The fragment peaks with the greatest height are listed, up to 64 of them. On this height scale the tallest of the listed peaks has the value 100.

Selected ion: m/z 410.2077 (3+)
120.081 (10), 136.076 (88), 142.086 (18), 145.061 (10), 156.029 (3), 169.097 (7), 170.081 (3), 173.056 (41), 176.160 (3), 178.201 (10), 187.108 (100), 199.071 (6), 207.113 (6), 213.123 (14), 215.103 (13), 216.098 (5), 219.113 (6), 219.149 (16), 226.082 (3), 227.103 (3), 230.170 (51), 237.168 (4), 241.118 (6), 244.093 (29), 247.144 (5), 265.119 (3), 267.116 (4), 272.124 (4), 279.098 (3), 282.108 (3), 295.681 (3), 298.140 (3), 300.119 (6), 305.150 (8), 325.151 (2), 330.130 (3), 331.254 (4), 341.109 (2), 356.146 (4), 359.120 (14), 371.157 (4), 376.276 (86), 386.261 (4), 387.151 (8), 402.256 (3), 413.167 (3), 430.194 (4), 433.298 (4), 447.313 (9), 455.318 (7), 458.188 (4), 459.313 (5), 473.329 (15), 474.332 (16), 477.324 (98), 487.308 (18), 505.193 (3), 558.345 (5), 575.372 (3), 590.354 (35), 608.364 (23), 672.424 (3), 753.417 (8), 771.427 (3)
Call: DVDGAYMTK(tmt), probability 0.99
Mods: a TMT 6/10/11-plex tag on K9
Chemical formula: C50[13C]4H86N11[15N]O18S
Calculated monoisotopic mass: 1227.6008 Da
Mass error: +0.4 ppm
Bonds covered: 7 of 8
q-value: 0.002
Source protein: Keratin, type II cytoskeletal 1 (KRT1, P04264)
Precursor neutral mass: 1227.601 Da
Ions assigned:
* 136.08 = imm(Y)
* 145.06 = internal DG-CO
* 173.06 = internal DG
* 187.11 = a2
* 215.10 = b2
* 230.17 = whole tag
* 244.09 = internal DGA
* 272.12 = internal VDG
* 295.68 = y3-H2O^2
* 330.13 = b3
* 376.28 = y1
* 387.15 = b4
* 430.19 = a5
* 458.19 = b5
* 459.31 = y2-H2O
* 477.32 = y2
* 590.35 = y3-H2O
* 608.36 = y3
* 753.42 = y4-H2O
* 771.43 = y4

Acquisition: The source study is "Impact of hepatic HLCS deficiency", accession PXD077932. The sample was obtained from Mus musculus. Recorded for this sample: run type: fraction series; material: liver; genotype: Hlcs floxed; time: 24 h fasted; tmt mix: eGFP-injected control and iCre-injected Hlcs liver knockout; fraction: 7. The digest was prepared with trypsin. Peptides were fragmented with HCD and the spectra were recorded on Orbitrap Fusion Lumos.